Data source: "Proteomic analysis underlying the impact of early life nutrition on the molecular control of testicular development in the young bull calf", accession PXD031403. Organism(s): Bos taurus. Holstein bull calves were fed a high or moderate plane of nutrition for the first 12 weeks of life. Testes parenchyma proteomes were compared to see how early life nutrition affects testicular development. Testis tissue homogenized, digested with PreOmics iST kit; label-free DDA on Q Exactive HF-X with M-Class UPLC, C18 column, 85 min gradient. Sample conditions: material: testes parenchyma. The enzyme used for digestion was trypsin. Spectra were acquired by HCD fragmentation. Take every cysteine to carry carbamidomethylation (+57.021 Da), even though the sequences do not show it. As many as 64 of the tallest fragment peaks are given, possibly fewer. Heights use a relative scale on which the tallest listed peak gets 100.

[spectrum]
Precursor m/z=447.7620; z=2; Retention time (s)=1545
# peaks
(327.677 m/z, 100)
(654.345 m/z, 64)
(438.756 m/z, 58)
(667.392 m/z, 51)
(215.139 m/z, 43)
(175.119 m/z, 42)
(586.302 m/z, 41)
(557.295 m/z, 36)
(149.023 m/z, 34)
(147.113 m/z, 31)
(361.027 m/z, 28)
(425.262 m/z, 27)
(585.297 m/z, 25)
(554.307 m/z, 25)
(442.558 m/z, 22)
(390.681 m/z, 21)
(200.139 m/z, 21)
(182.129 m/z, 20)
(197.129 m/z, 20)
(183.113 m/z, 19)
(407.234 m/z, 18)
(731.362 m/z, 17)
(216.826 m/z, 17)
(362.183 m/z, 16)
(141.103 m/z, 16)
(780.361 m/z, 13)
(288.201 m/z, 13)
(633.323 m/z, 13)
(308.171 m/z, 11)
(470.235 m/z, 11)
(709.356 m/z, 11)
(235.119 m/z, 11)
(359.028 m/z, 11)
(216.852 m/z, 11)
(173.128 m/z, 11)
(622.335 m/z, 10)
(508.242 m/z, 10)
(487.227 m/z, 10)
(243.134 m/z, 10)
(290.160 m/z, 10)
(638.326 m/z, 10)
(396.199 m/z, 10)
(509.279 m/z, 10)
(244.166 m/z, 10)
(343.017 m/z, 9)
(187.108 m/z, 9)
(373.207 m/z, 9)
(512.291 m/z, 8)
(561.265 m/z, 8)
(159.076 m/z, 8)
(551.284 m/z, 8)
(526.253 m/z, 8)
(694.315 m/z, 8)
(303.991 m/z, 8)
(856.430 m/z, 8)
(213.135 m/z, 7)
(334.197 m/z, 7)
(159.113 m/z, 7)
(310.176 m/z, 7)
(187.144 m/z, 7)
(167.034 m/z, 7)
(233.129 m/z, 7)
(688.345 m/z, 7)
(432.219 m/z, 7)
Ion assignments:
ion	m/z
y1	175.119
y2	288.201
y3	425.262
y4	554.307
y5	667.392
y5^2	334.197
a2	200.139
precursor-H2O^2	438.756
Matches:
* QVLEHIR (prob. 98%)
Formula: C39H67N13O11; Mass error: +1.3 ppm; Matched intensity: 21%; Bond coverage: 5 of 6; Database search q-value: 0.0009; Measured neutral mass: 893.509 Da